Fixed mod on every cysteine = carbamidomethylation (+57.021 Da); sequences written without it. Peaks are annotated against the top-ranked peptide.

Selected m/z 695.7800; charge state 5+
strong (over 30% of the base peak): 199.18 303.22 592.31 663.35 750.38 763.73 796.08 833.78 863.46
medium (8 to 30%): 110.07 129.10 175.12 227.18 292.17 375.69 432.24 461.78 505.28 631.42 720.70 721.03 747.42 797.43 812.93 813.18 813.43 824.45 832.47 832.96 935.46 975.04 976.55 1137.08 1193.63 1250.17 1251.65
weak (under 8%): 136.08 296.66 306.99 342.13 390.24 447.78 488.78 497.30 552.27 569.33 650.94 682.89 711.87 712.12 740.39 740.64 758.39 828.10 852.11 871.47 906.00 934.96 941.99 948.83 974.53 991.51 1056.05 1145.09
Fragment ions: y1 +R = 175.12, y2 +K = 303.22, y4 +SD = 505.28, y5 +S = 592.31, y5 2+ = 296.66, y6 +A = 663.35, y7 +S = 750.38, y7 2+ = 375.69, y8 +I = 863.46, y8 2+ = 432.24, y9 +I = 976.55, y9 2+ = 488.78, y17 2+ = 941.99, y19 2+ +EV = 1056.05, y23 3+ = 828.10, y27 3+ = 948.83, b2 +IL = 227.18, b3 +Y = 390.24, b5 +KL = 631.42, b8 2+ +PGH = 461.78, b9 2+ +A = 497.30, b11 2+ +GS = 569.33, b13 2+ +IN = 682.89, b14 2+ +E = 747.42, b16 2+ +VA = 832.47, b17 2+ +F = 906.00, b18 2+ +H = 974.53, b21 2+ +PDE = 1145.09, b21 3+ = 763.73, b22 2+ +P = 1193.63, b22 3+ = 796.08, b23 2+ +I = 1250.17, b23 3+ = 833.78, b24 3+ +I = 871.47, a2 = 199.18, internal-YK = 292.17, internal-PDE = 342.13, internal-PDEPI = 552.27, Imm-H = 110.07, Imm-Y = 136.08, b18 2+ isotope = 975.04
Match: ILYKLPGHAGSINEVAFHPDEPIIISASSDKR [0.99]
Calculated monoisotopic mass: 3473.8307 Da; Error: +9.5 ppm; Explained intensity: 77%; Backbone bonds with an ion: 22 of 31; Protein match: U5 small nuclear ribonucleoprotein 40 kDa protein (SNRNP40, Q96DI7); Protein positions: 319-350; Protein's organism: Homo sapiens; Precursor neutral mass: 3473.864 Da

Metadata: The material is from Homo sapiens. The digesting enzyme was trypsin. Method used for fragmentation: HCD.